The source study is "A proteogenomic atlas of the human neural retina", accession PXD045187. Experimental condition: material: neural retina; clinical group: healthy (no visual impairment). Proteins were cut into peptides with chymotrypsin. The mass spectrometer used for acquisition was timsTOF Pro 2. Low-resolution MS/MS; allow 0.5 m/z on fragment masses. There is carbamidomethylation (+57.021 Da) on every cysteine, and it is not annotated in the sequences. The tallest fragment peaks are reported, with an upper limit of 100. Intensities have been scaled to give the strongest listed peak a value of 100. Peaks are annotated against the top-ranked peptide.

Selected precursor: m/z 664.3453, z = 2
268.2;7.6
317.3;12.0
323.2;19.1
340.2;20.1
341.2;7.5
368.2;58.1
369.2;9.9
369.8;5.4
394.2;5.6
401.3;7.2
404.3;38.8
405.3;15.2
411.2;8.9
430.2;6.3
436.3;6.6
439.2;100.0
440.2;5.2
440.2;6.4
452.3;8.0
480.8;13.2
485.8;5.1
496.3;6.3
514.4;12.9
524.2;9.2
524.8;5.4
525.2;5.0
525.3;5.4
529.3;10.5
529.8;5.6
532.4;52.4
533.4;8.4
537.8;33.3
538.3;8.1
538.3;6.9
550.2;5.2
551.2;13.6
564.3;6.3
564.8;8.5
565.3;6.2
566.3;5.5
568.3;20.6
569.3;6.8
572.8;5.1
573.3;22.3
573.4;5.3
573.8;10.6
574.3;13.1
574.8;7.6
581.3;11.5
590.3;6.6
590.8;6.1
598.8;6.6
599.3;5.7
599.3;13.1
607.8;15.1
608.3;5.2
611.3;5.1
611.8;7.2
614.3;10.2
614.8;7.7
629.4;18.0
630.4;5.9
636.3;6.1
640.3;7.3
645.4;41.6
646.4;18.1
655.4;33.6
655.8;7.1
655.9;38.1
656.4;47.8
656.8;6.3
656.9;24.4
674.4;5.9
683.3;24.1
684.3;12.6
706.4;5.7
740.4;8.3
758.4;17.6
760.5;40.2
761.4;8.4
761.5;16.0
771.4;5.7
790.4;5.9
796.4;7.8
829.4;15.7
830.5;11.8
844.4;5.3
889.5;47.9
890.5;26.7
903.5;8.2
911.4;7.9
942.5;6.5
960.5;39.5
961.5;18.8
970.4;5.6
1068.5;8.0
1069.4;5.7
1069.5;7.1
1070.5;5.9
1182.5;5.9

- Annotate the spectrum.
  b5 439.2
b4 368.2
y5 532.4
y8 889.5
y6 645.4
y7 760.5
y9 960.5
y4 404.3
parent-H2O^2 655.4
y10^2 537.8
y8 M+1 890.5
b7 683.3
y11^2 573.3
b6 568.3
a4 340.2
y6^2 323.2
y9 M+1 961.5
y6 M+1 646.4
b6-NH3 551.2
y9^2 480.8
y5-H2O 514.4
b7 M+1 684.3
y3 317.3
b4 M+1 369.2
a5 411.2
y5 M+1 533.4
y7 M+1 761.4
b11 1068.5
b8 796.4
b6 M+1 569.3
y9-H2O 942.5
b11 M+1 1069.4
b5 M+1 440.2
b6-H2O 550.2

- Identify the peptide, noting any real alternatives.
  (-17.03)-QAANAEDIKSGKL
Match confidence: confident

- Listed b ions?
  b4, b5, b6, b7, b8 and b11.

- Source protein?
  Nucleobindin-1 (NUCB1, Q02818), residues 73 to 85.

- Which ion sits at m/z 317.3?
  m/z 317.3 is labelled y3, which refers to the last 3 residues (GKL), charge 1+.

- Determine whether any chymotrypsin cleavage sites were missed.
  None.